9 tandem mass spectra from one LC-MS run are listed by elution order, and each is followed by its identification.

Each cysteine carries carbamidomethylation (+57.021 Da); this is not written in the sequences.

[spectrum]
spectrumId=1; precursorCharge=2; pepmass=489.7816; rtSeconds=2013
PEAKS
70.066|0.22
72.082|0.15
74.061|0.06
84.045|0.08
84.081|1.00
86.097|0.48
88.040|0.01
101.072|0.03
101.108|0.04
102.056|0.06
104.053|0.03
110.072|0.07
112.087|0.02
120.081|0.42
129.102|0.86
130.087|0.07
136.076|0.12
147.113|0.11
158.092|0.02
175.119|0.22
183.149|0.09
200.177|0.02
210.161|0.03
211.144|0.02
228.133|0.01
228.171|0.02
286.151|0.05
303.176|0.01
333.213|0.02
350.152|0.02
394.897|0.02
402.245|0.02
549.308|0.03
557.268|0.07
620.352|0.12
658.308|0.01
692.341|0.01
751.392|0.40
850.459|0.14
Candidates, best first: {"KVMAFVQR": 0.99}
Monoisotopic mass: 977.5481 Da
Mass error: +0.6 ppm
Bond coverage: 7 of 7
Residues whose order the peaks leave open: none
Fragment assignments:
72.082	imm(V)
84.045	imm(Q-NH3)
84.081	imm(K-NH3)
101.072	imm(Q)
101.108	a1
104.053	imm(M)
112.087	imm(R-NH3)
120.081	imm(F)
158.092	y1-NH3
175.119	y1
200.177	a2
210.161	b2-H2O
211.144	b2-NH3
228.171	b2
286.151	y2-NH3
303.176	y2
350.152	internal MAF
402.245	y3
549.308	y4
620.352	y5
751.392	y6
850.459	y7

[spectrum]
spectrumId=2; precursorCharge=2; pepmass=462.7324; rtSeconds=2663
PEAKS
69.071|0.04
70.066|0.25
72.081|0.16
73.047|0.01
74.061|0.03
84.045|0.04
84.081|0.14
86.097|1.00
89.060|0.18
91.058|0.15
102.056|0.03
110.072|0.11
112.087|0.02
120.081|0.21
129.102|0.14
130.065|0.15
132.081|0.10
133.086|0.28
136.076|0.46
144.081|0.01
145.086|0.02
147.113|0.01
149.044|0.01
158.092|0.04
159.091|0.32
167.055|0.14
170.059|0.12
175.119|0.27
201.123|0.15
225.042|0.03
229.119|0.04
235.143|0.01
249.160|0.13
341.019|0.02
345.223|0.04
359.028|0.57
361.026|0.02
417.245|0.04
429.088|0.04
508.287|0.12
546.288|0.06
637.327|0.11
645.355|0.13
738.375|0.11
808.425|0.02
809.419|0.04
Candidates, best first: {"WTEYGLR": 0.99}
Monoisotopic mass: 923.4501 Da
Mass error: +0.1 ppm
Bond coverage: 5 of 6
Residues whose order the peaks leave open: G5-L6
Fragment assignments:
74.061	imm(T)
84.045	imm(E-H2O)
86.097	imm(L/I)
102.056	imm(E)
112.087	imm(R-NH3)
136.076	imm(Y)
158.092	y1-NH3
159.091	imm(W)
175.119	y1
345.223	y3
508.287	y4
637.327	y5
738.375	y6

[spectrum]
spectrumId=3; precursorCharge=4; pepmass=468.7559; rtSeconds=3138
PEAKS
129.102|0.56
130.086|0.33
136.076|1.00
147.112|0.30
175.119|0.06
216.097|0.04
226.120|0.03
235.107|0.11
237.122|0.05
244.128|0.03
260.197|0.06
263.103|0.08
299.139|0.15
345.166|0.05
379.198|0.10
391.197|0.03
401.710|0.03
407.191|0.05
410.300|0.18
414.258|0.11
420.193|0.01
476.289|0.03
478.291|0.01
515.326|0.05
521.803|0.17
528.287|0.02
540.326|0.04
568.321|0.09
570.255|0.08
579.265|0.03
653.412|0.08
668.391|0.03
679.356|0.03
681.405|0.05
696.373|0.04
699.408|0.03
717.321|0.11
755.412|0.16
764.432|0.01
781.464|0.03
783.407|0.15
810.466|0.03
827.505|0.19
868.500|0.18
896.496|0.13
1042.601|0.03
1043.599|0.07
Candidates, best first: {"YYKDFLSQGVRPSALK": 0.99}
Monoisotopic mass: 1870.9941 Da
Mass error: +0.2 ppm
Bond coverage: 8 of 15
Residues whose order the peaks leave open: Y1-D4, G9-R11, P12-A14
Fragment assignments:
129.102	y1-H2O
130.086	y1-NH3
136.076	imm(Y)
147.112	y1
216.097	internal SQ
235.107	internal DF-CO
244.128	internal KD
260.197	y2
263.103	internal DF
299.139	a2
391.197	internal KDF
407.191	b6-NH3 2+
414.258	y8 2+
478.291	y9 2+
521.803	y10 2+
570.255	b4
653.412	y6-H2O
679.356	b11 2+
717.321	b5
764.432	y14-H2O 2+
827.505	y8
1042.601	y10

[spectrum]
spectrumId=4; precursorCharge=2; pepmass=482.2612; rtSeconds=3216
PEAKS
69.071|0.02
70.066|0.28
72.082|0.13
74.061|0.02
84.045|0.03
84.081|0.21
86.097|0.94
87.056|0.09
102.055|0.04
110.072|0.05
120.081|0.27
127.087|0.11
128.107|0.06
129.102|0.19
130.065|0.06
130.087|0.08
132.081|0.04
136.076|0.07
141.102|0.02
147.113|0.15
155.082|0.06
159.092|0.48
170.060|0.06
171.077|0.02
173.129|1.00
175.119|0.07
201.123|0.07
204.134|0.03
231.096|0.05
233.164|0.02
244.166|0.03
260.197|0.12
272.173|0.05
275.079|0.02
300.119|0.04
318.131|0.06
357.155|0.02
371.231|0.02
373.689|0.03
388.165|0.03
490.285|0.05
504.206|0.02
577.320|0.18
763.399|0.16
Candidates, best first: {"SLWSTELK": 0.99}
Monoisotopic mass: 962.5073 Da
Mass error: +0.6 ppm
Bond coverage: 5 of 7
Residues whose order the peaks leave open: S1-L2, T5-E6
Fragment assignments:
74.061	imm(T)
84.045	imm(E-H2O)
84.081	imm(K-NH3)
86.097	imm(L/I)
102.055	imm(E)
129.102	y1-H2O
130.087	y1-NH3
147.113	y1
159.092	imm(W)
173.129	a2
201.123	b2
231.096	internal TE
260.197	y2
300.119	internal STE-H2O
318.131	internal STE
371.231	y3-H2O
373.689	y6-NH3 2+
490.285	y4
504.206	internal WSTE
577.320	y5
763.399	y6

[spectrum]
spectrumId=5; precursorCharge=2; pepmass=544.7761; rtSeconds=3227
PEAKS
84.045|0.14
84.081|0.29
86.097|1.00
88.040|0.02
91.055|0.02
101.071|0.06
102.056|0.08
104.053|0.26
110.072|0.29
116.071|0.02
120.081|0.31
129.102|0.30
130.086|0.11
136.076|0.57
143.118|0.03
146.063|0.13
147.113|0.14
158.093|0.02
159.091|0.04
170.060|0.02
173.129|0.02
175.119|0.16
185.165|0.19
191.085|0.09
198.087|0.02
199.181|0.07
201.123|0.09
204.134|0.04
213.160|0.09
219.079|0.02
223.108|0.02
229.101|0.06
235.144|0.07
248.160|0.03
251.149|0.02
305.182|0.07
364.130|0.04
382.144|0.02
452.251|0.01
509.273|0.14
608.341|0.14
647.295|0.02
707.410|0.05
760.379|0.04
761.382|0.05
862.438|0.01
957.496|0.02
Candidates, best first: {"MSYVVGFGTK": 0.99}
Monoisotopic mass: 1087.5372 Da
Mass error: +0.4 ppm
Bond coverage: 9 of 9
Residues whose order the peaks leave open: none
Fragment assignments:
84.081	imm(K-NH3)
104.053	imm(M)
120.081	imm(F)
129.102	y1-H2O
130.086	y1-NH3
136.076	imm(Y)
147.113	y1
191.085	a2
219.079	b2
248.160	y2
305.182	y3
364.130	b3-H2O
382.144	b3
452.251	y4
509.273	y5
608.341	y6
707.410	y7
957.496	y9

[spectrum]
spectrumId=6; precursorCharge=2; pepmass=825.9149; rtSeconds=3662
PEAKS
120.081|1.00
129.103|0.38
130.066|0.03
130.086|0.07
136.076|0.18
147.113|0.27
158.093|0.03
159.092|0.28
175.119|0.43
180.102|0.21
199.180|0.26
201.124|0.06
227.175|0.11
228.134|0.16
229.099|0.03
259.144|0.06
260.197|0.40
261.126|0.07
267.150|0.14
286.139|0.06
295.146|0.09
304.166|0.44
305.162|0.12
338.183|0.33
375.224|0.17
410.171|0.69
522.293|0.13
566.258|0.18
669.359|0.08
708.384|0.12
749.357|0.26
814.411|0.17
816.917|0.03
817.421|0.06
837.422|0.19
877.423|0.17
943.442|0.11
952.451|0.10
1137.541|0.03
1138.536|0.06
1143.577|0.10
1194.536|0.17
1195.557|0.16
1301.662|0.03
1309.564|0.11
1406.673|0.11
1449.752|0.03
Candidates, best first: {"VQTVRDDELSWFR": 0.99}
Monoisotopic mass: 1649.8162 Da
Mass error: -0.6 ppm
Bond coverage: 6 of 12
Residues whose order the peaks leave open: V1-Q2, T3-D6, L9-S10, W11-F12
Fragment assignments:
120.081	imm(F)
158.093	y1-NH3
159.092	imm(W)
175.119	y1
228.134	b2
305.162	y2-NH3
708.384	y5
814.411	b7
816.917	precursor-H2O 2+
837.422	y6
943.442	b8
952.451	y7
1143.577	b10
1406.673	y11-NH3

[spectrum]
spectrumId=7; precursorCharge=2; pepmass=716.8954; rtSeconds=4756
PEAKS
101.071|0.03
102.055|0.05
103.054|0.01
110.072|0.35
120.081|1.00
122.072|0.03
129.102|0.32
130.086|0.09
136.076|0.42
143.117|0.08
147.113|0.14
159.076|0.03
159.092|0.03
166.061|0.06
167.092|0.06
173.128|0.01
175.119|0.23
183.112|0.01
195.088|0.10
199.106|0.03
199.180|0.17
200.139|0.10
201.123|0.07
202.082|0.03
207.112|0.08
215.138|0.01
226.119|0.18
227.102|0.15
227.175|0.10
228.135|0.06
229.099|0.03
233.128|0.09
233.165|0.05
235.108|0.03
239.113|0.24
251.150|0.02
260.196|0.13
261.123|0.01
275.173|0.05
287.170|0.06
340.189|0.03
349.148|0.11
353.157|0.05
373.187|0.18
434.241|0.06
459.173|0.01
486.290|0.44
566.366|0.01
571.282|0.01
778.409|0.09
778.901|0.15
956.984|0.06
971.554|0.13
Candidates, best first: {"FSGGIPQFLPELK": 0.99}
Monoisotopic mass: 1431.7762 Da
Mass error: +0.0 ppm
Bond coverage: 6 of 12
Residues whose order the peaks leave open: F1-S2, P6-L9, P10-E11
Fragment assignments:
101.071	imm(Q)
102.055	imm(E)
120.081	imm(F)
129.102	y1-H2O
130.086	y1-NH3
147.113	y1
202.082	internal SGG
207.112	a2
228.135	internal GGI
235.108	b2
260.196	y2
340.189	internal LPE
349.148	b4
373.187	internal PQF
486.290	y4
971.554	y8

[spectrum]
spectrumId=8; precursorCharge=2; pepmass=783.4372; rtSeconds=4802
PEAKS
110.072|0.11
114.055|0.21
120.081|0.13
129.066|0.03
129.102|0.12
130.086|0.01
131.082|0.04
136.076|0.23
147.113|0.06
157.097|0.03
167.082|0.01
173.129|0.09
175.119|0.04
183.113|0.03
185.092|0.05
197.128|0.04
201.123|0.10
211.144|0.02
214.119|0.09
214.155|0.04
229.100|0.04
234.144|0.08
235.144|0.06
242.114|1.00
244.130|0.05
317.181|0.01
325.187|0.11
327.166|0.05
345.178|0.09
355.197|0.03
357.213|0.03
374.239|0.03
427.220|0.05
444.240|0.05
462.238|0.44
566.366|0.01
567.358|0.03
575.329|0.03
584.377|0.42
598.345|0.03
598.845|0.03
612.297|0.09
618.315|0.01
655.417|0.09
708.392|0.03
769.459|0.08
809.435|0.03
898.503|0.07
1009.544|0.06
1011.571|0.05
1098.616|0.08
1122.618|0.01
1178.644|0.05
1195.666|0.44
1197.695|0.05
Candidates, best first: {"VTSGVISISFLPMSK": 0.99}
Monoisotopic mass: 1564.8535 Da
Mass error: +4.1 ppm
Bond coverage: 9 of 14
Residues whose order the peaks leave open: V1-T2, S3-G4, S7-I8, S9-F10, P12-M13
Fragment assignments:
120.081	imm(F)
129.102	y1-H2O
130.086	y1-NH3
147.113	y1
173.129	a2
183.113	b2-H2O
201.123	b2
234.144	y2
244.130	internal SGV
317.181	a4
327.166	b4-H2O
345.178	b4
357.213	internal SGVI
444.240	b5
462.238	y4
575.329	y5
809.435	y7
1009.544	y9
1122.618	y10

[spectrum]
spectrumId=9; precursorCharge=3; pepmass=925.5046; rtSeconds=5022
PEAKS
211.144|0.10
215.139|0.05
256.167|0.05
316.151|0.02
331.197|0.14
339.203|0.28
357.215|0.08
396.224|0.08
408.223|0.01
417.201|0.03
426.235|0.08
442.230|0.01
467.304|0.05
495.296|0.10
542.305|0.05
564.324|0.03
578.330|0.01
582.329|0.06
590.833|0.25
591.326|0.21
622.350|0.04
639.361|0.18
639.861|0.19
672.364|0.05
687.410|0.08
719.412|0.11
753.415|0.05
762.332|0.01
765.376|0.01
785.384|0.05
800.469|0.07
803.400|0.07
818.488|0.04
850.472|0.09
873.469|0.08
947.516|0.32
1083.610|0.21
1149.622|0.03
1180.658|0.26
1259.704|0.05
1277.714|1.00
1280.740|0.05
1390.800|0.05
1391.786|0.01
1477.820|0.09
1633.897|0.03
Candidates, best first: {"AALTSLDMPLQGVSLPPPLADKVEPSK": 0.99}
Monoisotopic mass: 2773.4936 Da
Mass error: -0.6 ppm
Bond coverage: 12 of 26
Residues whose order the peaks leave open: A1-L3, S5-D7, P9-V13, P18-L19, A20-D21, K22-E24, P25-K27
Fragment assignments:
211.144	internal PL
215.139	internal LT
256.167	b3
316.151	internal SLD
331.197	y3
339.203	b4-H2O
357.215	b4
396.224	internal PLQG
417.201	internal TSLD
426.235	b5-H2O
442.230	y4-H2O
495.296	internal PLQGV
542.305	y10 2+
582.329	y11-NH3 2+
590.833	y11 2+
639.361	y12 2+
639.861	y12 2+ isotope
672.364	b7
687.410	y6
785.384	b8-H2O
803.400	b8
873.469	y8
1083.610	y10
1149.622	b23-NH3 2+
1180.658	y11
1259.704	y12-H2O
1277.714	y12
1390.800	y13
1477.820	y14

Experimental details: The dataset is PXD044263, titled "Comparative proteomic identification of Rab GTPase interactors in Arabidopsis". The sample is from Arabidopsis thaliana. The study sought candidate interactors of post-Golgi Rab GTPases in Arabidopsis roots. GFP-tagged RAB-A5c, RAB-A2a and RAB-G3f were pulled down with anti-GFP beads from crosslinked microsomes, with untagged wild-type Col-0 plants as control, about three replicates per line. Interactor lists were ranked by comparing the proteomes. Sample details: strain: Col-0; material: roots; treatment: naphthyl acetic acid; dose: 5 µM; time: 3 days after treatment (17 days growth); medium: 0.3x Murashige and Skoog, 1% sucrose, liquid; extract: anti-GFP co-immunoprecipitation of crosslinked microsomes. Digestion enzyme: trypsin. The instrument used was Q Exactive.